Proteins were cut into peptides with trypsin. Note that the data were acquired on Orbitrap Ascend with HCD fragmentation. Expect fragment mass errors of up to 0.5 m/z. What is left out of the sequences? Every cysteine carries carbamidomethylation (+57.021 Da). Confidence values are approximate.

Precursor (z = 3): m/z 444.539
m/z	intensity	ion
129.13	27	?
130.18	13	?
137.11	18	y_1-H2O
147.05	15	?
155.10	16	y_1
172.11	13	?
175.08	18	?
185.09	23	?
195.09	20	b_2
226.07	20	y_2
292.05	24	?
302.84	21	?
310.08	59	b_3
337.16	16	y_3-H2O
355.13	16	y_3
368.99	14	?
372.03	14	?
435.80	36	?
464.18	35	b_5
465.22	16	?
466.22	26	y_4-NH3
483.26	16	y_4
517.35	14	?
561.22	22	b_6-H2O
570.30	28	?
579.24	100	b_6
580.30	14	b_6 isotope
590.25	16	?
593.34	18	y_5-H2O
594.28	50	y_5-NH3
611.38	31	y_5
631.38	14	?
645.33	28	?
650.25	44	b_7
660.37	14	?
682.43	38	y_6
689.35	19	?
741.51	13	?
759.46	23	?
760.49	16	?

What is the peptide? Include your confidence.
HGDPGDAAQQEAK(+8.01)
Probability correct: 0.99

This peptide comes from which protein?
Programmed cell death protein 5 (PDCD5, O14737), residues 21 to 33.

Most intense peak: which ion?
m/z 579.24 is labelled b_6, which refers to the first 6 residues (HGDPGD), charge 1+.

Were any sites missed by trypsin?
Zero missed sites.

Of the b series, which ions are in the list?
b2, b3, b5, b6 and b7.